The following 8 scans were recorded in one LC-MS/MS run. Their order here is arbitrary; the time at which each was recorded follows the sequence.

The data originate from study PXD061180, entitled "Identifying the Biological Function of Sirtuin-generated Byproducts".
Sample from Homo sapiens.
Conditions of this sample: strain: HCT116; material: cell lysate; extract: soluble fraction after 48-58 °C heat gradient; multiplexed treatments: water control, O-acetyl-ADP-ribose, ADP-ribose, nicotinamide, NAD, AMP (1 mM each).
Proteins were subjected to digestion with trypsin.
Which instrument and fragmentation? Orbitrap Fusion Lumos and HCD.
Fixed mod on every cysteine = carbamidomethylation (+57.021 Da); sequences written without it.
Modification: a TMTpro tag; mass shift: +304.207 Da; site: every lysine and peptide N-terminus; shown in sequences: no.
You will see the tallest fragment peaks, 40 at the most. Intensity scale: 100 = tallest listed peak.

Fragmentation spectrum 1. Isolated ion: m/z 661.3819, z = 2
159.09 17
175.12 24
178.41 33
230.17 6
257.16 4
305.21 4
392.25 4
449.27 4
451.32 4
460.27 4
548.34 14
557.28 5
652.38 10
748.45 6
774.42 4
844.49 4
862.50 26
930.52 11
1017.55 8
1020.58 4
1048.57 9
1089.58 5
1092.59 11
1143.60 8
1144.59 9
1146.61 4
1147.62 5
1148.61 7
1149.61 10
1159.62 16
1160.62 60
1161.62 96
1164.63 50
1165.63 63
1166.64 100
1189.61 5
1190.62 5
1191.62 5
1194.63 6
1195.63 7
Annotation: 175.12 is y1 +R, 460.27 is y3 +WV, 774.42 is y6 +ISN, 930.52 is y8 +GV, 392.25 is b1 +S, 449.27 is b2 +G, 548.34 is b3 +V, 748.45 is b5 +IS, 862.50 is b6 +N, 1048.57 is b7 +W, 257.16 is y2-17, 557.28 is y4-17, 844.49 is b6-18, 1020.58 is a7, 652.38 is precursor-18^2, 159.09 is W immonium, 305.21 is tag ion
Peptide call: SGVISNWVR
Estimated probability: 0.99
Next best: nothing close
Recorded at 40.6 min

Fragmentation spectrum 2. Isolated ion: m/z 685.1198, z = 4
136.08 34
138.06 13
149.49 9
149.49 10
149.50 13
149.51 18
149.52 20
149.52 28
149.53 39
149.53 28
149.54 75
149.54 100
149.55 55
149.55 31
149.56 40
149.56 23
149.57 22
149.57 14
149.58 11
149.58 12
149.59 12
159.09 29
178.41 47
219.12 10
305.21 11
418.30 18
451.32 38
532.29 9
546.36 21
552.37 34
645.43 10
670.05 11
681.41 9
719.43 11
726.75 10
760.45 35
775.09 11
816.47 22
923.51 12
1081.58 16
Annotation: 451.32 is y1 +K, 552.37 is y2 +T, 681.41 is y3 +E, 418.30 is b1 +L, 546.36 is b2 +Q, 645.43 is b3 +V, 760.45 is b4 +D, 923.51 is b5 +Y, 1081.58 is b7 +TG, 136.08 is Y immonium, 305.21 is tag ion
Peptide call: LQVDYTGLIQSYEQNETK
Estimated probability: 0.99
Next best: nothing close
Recorded at 78.3 min

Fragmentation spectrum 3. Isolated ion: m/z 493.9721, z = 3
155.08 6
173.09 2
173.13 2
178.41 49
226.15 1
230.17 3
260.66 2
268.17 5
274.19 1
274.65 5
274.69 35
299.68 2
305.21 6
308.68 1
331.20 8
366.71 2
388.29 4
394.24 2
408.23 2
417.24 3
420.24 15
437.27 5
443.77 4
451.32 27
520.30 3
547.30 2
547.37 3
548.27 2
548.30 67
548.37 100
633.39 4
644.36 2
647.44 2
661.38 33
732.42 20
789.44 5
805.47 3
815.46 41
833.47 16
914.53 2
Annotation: 451.32 is y1 +K, 548.37 is y2 +P, 274.69 is y2^2, 647.44 is y3 +V, 420.24 is b1 +D, 548.30 is b2 +Q, 661.38 is b3 +L, 732.42 is b4 +A, 833.47 is b5 +T, 644.36 is b3-17, 815.46 is b5-18, 914.53 is b6-18, 520.30 is a2, 633.39 is a3, 805.47 is a5, 155.08 is internal AT-18, 173.09 is internal AT, 305.21 is tag ion
Peptide call: DQLATVPK
Estimated probability: 0.99
Next best: nothing close
Recorded at 24.8 min

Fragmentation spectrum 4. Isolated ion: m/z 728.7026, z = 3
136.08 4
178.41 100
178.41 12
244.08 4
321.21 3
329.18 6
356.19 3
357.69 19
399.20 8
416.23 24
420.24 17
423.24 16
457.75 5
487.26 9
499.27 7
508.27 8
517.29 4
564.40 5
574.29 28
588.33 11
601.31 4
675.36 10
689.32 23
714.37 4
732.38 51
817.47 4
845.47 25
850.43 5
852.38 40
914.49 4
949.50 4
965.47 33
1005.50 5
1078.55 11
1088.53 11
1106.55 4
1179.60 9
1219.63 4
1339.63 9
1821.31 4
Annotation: 416.23 is y4, 487.26 is y5 +A, 574.29 is y6 +S, 689.32 is y7 +D, 852.38 is y8 +Y, 965.47 is y9 +L, 1078.55 is y10 +L, 1179.60 is y11 +T, 1339.63 is y12 +C, 420.24 is b1 +D, 517.29 is b2 +P, 588.33 is b3 +A, 675.36 is b4 +S, 732.38 is b5 +G, 845.47 is b6 +I, 1005.50 is b7 +C, 1106.55 is b8 +T, 1219.63 is b9 +L, 399.20 is y4-17, 714.37 is b5-18, 1088.53 is b8-18, 817.47 is a6, 329.18 is internal ASGI, 136.08 is Y immonium
Peptide call: DPASGICTLLYDSAPSGR
Estimated probability: 0.99
Next best: nothing close
Recorded at 69.8 min

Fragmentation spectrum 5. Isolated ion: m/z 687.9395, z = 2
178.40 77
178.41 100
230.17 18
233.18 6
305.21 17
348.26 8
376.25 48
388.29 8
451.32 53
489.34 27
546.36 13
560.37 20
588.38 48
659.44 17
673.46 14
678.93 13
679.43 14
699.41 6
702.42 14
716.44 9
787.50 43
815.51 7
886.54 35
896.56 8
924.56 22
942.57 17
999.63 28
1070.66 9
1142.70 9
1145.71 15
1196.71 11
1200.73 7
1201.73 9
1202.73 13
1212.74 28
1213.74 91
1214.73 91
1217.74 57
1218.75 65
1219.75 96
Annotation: 451.32 is y1 +K, 588.38 is y2 +H, 716.44 is y3 +Q, 886.54 is y5 +GL, 999.63 is y6 +L, 376.25 is b1 +A, 489.34 is b2 +L, 546.36 is b3 +G, 659.44 is b4 +L, 787.50 is b5 +Q, 924.56 is b6 +H, 699.41 is y3-17, 348.26 is a1, 896.56 is a6, 678.93 is precursor-18^2, 679.43 is precursor-17^2, 305.21 is tag ion
Peptide call: ALGLQHK
Estimated probability: 0.99
Next best: nothing close
Recorded at 14.8 min

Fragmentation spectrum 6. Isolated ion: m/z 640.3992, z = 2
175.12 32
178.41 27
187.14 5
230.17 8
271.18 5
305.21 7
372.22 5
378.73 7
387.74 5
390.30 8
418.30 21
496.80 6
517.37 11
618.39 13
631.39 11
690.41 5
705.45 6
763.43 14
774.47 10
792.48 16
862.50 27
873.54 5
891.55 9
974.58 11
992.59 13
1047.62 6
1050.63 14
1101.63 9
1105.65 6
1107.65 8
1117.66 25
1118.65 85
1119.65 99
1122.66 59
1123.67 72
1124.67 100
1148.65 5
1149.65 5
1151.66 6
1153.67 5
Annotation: 175.12 is y1 +R, 763.43 is y7, 862.50 is y8 +V, 418.30 is b1 +L, 517.37 is b2 +V, 705.45 is b4 +ST, 792.48 is b5 +S, 891.55 is b6 +V, 992.59 is b7 +T, 271.18 is y2-17, 372.22 is y3-17, 774.47 is b5-18, 873.54 is b6-18, 974.58 is b7-18, 390.30 is a1, 631.39 is precursor-18^2, 305.21 is tag ion
Peptide call: LVSTSVTIR
Estimated probability: 0.99
Next best: nothing close
Recorded at 36.3 min

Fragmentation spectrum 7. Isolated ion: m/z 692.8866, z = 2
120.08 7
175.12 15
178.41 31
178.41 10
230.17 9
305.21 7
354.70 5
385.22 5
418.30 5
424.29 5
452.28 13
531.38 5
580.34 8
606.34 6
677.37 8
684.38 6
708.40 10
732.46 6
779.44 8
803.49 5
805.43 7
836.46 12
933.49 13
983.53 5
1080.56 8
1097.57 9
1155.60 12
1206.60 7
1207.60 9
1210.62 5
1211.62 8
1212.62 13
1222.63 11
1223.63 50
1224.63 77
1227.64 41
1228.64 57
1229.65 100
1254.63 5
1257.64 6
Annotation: 175.12 is y1 +R, 606.34 is y5, 677.37 is y6 +A, 805.43 is y7 +Q, 933.49 is y8 +Q, 452.28 is b1 +F, 580.34 is b2 +Q, 708.40 is b3 +Q, 779.44 is b4 +A, 836.46 is b5 +G, 983.53 is b6 +F, 1097.57 is b7 +N, 385.22 is y3-17, 424.29 is a1, 684.38 is precursor-17^2, 120.08 is F immonium, 305.21 is tag ion
Peptide call: FQQAGFNLR
Estimated probability: 0.99
Next best: nothing close
Recorded at 38.7 min

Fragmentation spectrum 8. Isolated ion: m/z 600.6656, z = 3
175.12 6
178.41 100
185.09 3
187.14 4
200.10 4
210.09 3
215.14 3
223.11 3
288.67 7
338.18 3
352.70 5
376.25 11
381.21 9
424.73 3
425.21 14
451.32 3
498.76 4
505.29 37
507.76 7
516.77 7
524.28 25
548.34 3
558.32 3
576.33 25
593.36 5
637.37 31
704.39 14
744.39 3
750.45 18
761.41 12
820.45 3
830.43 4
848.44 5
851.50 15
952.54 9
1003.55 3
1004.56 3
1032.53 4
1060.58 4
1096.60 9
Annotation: 175.12 is y1 +R, 338.18 is y2 +Y, 425.21 is y3 +S, 524.28 is y4 +V, 637.37 is y5 +L, 750.45 is y6 +L, 851.50 is y7 +T, 952.54 is y8 +T, 1096.60 is y10 +GS, 376.25 is b1 +A, 505.29 is b2 +E, 576.33 is b3 +A, 704.39 is b4 +Q, 761.41 is b5 +G, 848.44 is b6 +S, 558.32 is b3-18, 744.39 is b5-17, 830.43 is b6-18, 1032.53 is b8-18, 548.34 is a3, 820.45 is a6, 187.14 is internal TL-28, 200.10 is internal AQ, 215.14 is internal TL
Peptide call: AEAQGSTTLLVSYR
Estimated probability: 0.99
Next best: nothing close
Recorded at 35.2 min